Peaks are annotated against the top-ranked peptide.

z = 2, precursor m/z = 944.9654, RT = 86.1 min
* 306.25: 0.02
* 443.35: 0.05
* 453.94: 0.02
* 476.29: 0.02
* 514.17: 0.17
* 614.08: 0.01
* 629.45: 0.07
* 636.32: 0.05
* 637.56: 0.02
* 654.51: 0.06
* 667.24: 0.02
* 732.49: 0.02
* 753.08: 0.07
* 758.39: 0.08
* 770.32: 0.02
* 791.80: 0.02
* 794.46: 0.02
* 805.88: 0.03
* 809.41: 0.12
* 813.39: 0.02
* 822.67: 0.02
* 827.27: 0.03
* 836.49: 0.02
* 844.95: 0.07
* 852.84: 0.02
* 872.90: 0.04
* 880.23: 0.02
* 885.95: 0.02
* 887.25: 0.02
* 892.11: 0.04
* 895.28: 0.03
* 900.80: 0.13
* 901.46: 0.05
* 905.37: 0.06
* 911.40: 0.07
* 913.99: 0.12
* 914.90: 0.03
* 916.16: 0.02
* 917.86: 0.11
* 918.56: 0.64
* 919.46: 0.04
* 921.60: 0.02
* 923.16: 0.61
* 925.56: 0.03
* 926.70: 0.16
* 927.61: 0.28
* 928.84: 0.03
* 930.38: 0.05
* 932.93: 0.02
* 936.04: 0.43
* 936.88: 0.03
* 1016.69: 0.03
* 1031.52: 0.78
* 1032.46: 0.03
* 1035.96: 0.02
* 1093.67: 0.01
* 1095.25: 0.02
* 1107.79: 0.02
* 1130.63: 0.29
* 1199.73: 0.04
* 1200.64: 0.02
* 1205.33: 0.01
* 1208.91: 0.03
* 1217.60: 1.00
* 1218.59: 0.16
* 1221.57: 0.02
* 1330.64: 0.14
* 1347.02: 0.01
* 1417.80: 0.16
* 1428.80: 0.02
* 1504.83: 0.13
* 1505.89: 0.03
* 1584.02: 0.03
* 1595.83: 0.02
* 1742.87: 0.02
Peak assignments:
- y2, 306.25
- y3, 443.35
- y4, 514.17
- y5, 629.45
- y6, 758.39
- y7, 918.56
- y8, 1031.52
- y9, 1130.63
- y10, 1217.60
- y11, 1330.64
- y12, 1417.80
- y13, 1504.83
- y13 2+, 753.08
- y14 2+, 809.41
- y15 2+, 844.95
- b15, 1584.02
- y10-H2O, 1199.73
- b7-H2O, 654.51
- b14-H2O, 1428.80
- p-H2O 2+, 936.04
- y7 13C, 919.46
- y8 13C, 1032.46
- y10 13C, 1218.59
- y13 13C, 1505.89
Suggested sequence: SIALSSISVLC[Carbamidomethyl]EDAHMR
Estimated probability: 99%
Not ruled out: n/a
PTMs: carbamidomethylation on C11 | Formula: C78H133N23O27S2 | Calculated monoisotopic mass: 1887.9183 Da | Backbone bonds with an ion: 14 of 16 | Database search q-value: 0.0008 | Protein's organism: Saccharomyces cerevisiae | Neutral mass: 1887.916 Da | Residues whose order the peaks leave open: S1-I2, M16-R17

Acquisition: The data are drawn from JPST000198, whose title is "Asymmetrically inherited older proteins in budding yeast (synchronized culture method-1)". Source organism: Saccharomyces cerevisiae. The sample: material: mother cells; treatment: alpha-factor synchronization; time: one cell cycle after G1 release; fraction: fraction 9. enzyme=trypsin. Source instrument: LTQ Orbitrap. Fragment masses are of low resolution, good to about 0.5 m/z.